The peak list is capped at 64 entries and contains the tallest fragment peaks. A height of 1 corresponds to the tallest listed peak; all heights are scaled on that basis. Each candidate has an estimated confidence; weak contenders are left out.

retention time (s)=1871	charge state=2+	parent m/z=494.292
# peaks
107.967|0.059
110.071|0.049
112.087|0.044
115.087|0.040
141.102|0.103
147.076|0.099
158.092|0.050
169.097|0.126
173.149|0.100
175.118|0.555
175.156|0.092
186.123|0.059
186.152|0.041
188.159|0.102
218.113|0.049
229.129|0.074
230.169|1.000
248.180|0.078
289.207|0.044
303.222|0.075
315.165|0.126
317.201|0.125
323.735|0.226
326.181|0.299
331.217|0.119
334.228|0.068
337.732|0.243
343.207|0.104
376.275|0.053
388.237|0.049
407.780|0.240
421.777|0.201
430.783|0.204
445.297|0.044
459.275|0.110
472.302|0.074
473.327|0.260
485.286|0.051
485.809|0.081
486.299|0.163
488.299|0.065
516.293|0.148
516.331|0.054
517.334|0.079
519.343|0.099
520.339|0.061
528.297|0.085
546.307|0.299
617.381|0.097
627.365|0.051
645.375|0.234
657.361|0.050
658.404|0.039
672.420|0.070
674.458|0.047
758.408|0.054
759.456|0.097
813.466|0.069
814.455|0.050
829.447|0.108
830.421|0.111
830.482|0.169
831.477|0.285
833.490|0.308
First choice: [TMT6plex]-TQSVPAR (strong)
Molecular formula: C39[13C]4H75N12[15N]O13
Calculated mass: 986.5712 Da
Intensity explained: 42%
Backbone bonds with an ion: 5 of 6
Neutral mass: 986.569 Da
Stretches of unproven order: P5-A6
Ion assignments: {"y1 +R": 175.12, "y3 +PA": 343.21, "y6 +QSV": 657.36, "b1 +[TMT6plex]-T": 331.22, "b2 +Q": 459.28, "b3 +S": 546.31, "b4 +V": 645.38, "b6 +PA": 813.47, "y1-NH3": 158.09, "y2-NH3": 229.13, "y3-NH3": 326.18, "b3-H2O": 528.30, "b4-H2O": 627.37, "a1": 303.22, "a4": 617.38, "parent-H2O(2+)": 485.29, "QSV internal": 315.17, "imm. R-NH3": 112.09, "whole tag": 230.17}

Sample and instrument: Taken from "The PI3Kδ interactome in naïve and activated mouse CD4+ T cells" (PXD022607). The biological material was derived from Mus musculus. Sample details: material: CD4+ T cell blasts; extract: streptavidin affinity purification; mixed: p110δ-AviTag vs control pull-down, unstimulated vs TCR-stimulated. Peptides were generated by digestion with trypsin. Fragmentation by HCD; spectra measured on Q Exactive Plus.